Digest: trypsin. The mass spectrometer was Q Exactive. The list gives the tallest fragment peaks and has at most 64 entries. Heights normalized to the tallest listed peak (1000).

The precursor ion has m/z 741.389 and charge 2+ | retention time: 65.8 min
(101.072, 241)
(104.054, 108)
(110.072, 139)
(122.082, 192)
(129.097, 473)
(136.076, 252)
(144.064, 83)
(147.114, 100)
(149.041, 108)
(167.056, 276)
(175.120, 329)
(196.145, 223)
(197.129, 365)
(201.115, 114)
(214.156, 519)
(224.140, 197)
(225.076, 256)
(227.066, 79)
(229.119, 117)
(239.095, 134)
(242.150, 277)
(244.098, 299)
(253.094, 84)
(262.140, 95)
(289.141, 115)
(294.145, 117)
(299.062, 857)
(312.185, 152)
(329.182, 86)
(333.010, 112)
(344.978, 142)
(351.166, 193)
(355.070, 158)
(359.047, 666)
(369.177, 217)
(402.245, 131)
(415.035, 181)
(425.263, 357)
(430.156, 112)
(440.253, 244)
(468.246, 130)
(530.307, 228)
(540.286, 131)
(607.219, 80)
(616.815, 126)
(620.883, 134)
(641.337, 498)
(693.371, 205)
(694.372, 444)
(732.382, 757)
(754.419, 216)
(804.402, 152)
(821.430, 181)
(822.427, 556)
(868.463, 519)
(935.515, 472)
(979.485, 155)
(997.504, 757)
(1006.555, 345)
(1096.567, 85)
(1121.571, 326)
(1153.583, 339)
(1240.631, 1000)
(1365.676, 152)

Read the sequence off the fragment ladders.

With a charge of 2+, the precursor at m/z 741.389 amounts to 1480.763 Da as a neutral molecule.

y series, C-terminal residue first, counted from water plus a proton (19.018):
y1 175.120: +156.102 = R
y3 425.263: +250.143 = a gap that fits H + L/I (order open)
y4 540.286: +115.023 = D
y5 641.337: +101.051 = T
y6 754.419: +113.082 = L/I
y7 868.463: +114.044 = N
y8 997.504: +129.041 = E
y9 1096.567: +99.063 = V
y10 1153.583: +57.016 = G
y11 1240.631: +87.048 = S
Intact peptide (MH+) less the final y ion: 241.14 = a gap that fits L/I + Q (order open)

b-ion ladder, read starting at the N-terminus, from a single proton (1.007):
b2 242.150: +241.143 = a gap that fits L/I + Q (order open)
b3 329.182: +87.032 = S

These singly charged ions give only part of the sequence: [gap 241.143]SGVENLTD[gap 250.143]R. Leu and Ile weigh the same, so both are written L.

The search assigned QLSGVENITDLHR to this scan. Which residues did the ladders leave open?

QL accounts for the 241.143 gap (calc. 241.143).
LH accounts for the 250.143 gap (calc. 250.143).
Calculated mass 1480.763 Da; observed 1480.763 Da.

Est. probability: 99%
Marked peaks: {"175.120": "y1", "425.263": "y3", "540.286": "y4", "641.337": "y5", "754.419": "y6", "868.463": "y7", "997.504": "y8", "1096.567": "y9", "1153.583": "y10", "1240.631": "y11", "242.150": "b2", "329.182": "b3", "979.485": "y8-H2O", "224.140": "b2-H2O", "369.177": "b4-NH3", "468.246": "b5-NH3", "101.072": "a1", "214.156": "a2", "732.382": "precursor-H2O++", "229.119": "int(VE)", "110.072": "imm. H"}